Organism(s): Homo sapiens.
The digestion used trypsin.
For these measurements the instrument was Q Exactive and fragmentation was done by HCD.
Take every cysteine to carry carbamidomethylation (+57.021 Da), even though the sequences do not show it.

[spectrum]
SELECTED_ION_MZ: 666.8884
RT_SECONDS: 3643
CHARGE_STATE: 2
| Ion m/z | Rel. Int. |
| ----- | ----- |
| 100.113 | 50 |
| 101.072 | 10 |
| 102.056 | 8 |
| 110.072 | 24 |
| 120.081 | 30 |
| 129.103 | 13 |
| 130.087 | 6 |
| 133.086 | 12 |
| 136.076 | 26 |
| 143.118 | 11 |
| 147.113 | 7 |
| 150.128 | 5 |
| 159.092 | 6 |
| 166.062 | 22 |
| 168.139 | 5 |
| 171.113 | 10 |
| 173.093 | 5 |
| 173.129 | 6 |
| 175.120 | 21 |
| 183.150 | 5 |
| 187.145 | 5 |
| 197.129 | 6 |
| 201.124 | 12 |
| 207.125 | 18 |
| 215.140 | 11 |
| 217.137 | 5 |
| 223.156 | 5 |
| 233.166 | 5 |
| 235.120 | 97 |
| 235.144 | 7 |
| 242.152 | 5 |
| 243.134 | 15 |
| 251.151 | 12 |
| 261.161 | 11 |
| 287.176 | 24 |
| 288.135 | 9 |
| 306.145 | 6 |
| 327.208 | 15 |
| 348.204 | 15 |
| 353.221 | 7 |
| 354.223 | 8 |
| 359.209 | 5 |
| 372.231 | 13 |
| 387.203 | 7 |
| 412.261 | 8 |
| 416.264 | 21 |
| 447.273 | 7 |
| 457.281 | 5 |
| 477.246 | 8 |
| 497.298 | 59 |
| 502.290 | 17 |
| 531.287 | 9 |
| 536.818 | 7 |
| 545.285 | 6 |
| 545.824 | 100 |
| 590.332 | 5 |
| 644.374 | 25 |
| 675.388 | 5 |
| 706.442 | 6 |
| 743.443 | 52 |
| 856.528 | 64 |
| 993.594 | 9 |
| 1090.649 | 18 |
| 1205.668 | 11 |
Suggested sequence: not identified